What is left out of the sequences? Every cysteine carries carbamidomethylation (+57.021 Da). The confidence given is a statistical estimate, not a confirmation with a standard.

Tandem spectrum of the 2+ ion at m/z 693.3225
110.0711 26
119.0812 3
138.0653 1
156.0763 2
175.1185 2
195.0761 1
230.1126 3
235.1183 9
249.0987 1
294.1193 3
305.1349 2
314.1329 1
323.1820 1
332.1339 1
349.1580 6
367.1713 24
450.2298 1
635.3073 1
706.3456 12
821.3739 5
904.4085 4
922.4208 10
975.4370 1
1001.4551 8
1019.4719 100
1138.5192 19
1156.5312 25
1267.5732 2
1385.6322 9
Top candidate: TQHPTDANATSSR
How sure: confident, 99%
PTMs: none; Calculated monoisotopic mass: 1384.6331 Da; Explained intensity: 94%; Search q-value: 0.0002; Precursor neutral mass: 1384.630 Da; Stretches of unproven order: T1-Q2, N8-A9, T10-S12
Assignments:
- y1, 175.12
- y4, 450.23
- y6, 635.31
- y7, 706.35
- y8, 821.37
- y9, 922.42
- y10, 1019.47
- y11, 1156.53
- b2, 230.11
- b3, 367.17
- y9-18, 904.41
- y10-18, 1001.46
- y11-18, 1138.52
- y12-17, 1267.57
- b3-18, 349.16
- p, 1385.63
- internal HP, 235.12
- internal PTD, 314.13
- imm H, 110.07

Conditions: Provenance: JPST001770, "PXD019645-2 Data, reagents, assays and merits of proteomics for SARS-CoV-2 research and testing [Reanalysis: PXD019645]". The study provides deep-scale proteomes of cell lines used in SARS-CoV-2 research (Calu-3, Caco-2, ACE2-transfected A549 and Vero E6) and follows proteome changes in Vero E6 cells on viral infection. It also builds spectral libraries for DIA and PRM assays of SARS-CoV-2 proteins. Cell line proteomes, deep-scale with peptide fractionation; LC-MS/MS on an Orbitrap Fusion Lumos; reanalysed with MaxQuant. Digestion of the proteins employed trypsin. The instrument used was Orbitrap Fusion Lumos.